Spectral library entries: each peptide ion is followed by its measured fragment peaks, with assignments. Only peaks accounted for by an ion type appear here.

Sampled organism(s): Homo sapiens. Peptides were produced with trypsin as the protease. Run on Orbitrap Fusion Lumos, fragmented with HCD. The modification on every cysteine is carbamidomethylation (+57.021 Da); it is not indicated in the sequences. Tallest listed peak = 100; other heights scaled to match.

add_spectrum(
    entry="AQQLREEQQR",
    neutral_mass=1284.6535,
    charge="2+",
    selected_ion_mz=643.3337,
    mz_values=[634.820, 175.118, 200.102, 1069.542, 855.435, 941.483, 431.237, 1111.553, 689.320, 828.405, 634.319, 983.493, 328.161, 183.076, 560.276, 286.150, 726.395],
    intensity_values=[100, 74, 61, 61, 58, 53, 50, 48, 48, 44, 41, 40, 28, 28, 26, 17, 17],
    ion=["parent-NH3²⁺", "y1", "b2", "y8-NH3", "b7", "y7-NH3", "y3", "b9", "y5", "y6-NH3", "parent-H2O²⁺", "b8", "b3", "b2-NH3", "y4", "y2-NH3", "b6"]
)
Probability correct: 99%